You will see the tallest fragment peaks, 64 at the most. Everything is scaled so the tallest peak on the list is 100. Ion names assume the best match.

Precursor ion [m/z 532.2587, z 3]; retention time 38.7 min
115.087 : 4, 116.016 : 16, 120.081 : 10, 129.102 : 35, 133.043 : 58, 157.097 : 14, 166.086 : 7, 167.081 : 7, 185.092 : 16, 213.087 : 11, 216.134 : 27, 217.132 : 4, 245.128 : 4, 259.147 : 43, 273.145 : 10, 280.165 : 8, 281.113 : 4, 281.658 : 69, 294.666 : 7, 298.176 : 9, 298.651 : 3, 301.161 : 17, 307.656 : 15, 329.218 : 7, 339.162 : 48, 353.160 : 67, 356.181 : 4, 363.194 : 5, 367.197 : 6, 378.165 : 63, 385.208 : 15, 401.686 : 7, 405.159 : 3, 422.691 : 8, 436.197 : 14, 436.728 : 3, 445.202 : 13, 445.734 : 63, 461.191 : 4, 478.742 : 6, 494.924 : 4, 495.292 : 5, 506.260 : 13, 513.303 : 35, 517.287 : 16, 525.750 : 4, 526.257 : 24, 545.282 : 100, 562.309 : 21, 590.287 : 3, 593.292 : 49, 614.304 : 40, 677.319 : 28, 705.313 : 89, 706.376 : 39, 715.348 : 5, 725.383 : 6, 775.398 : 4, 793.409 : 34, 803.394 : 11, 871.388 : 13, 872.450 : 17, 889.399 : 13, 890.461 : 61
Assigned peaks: [(166.086, "y1 +F"), (281.113, "y2 +D"), (378.165, "y3 +P"), (506.260, "y4 +K"), (593.292, "y5 +S"), (706.376, "y6 +L"), (793.409, "y7 +S"), (890.461, "y8 +P"), (445.734, "y8^2"), (525.750, "y9^2 +C[+57.0215]"), (301.161, "b3 +SGR"), (545.282, "b5 +PF"), (273.145, "b5^2"), (705.313, "b6 +C[+57.0215]"), (353.160, "b6^2"), (401.686, "b7^2 +P"), (889.399, "b8 +S"), (445.202, "b8^2"), (715.348, "b13^2"), (775.398, "y7-18"), (872.450, "y8-18"), (436.728, "y8-18^2"), (871.388, "b8-18"), (436.197, "b8-18^2"), (517.287, "a5"), (677.319, "a6"), (526.257, "precursor-18^3"), (157.097, "internal PS-28"), (167.081, "internal PS-18"), (185.092, "internal PS"), (213.087, "internal PD"), (216.134, "internal SK"), (217.132, "internal PF-28"), (245.128, "internal PF"), (280.165, "internal PSL-18"), (298.176, "internal PSL"), (329.218, "internal LSK"), (385.208, "internal PSLS"), (405.159, "internal PFC[+57.0215]"), (513.303, "internal PSLSK"), (120.081, "immonium F"), (133.043, "immonium C(cam)")]
Rank 1: SGRPFC[+57.0215]PSLSKPDF, probability 99%
Chemical formula: C71H107N19O21S
Intensity explained: 73%
Cleavages seen: 10 of 13
Species: Homo sapiens
Measured neutral mass: 1593.754 Da
Stretches of unproven order: S1-R3, P4-F5

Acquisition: The sample material stems from Homo sapiens. Experimental condition: clinical group: histologically normal; time: adult; material: liver; extract: basic reversed-phase peptide fractionation; method: basic reversed-phase fractionation, LTQ Orbitrap Velos; fraction: 11. The data were collected using HCD fragmentation.